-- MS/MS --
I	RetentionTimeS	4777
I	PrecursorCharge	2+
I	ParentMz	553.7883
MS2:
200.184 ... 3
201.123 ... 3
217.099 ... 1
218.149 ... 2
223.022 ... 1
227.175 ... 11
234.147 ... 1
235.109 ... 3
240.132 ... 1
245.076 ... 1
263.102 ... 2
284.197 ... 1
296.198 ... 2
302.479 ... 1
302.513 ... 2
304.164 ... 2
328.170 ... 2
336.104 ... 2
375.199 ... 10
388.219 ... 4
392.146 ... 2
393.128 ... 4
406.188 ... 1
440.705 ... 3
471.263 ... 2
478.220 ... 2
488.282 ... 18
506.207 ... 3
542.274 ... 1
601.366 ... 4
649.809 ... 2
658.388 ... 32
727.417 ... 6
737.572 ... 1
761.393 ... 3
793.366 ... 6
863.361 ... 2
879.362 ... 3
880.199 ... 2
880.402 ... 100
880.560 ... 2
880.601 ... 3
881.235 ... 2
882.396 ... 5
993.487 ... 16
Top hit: LLC(+119.00)GLLAER
Conf.: probable, 90%
Modifications: cysteinylation on C3
Precursor error: -0.3 ppm
Share of listed intensity explained: 74%
Bonds covered: 7 of 8
Source protein: Macrophage migration inhibitory factor (MIF, P14174)
Species: Homo sapiens
Residues whose order the peaks leave open: E8-R9
Matched peaks: 227.175 -> b2, 284.197 -> int GLL, 304.164 -> y2, 336.104 -> int LC(+119.00), 375.199 -> y3, 393.128 -> int LC(+119.00)G, 440.705 -> y7++, 488.282 -> y4, 506.207 -> b4, 601.366 -> y5, 658.388 -> y6, 880.402 -> y7, 993.487 -> y8

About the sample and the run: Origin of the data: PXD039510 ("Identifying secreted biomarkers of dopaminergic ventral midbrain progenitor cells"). The analysed material came from Homo sapiens. The sample: method: label-free LC-MS/MS, Q Exactive HF-X. Cleaved with trypsin. Fragmentation mode: HCD.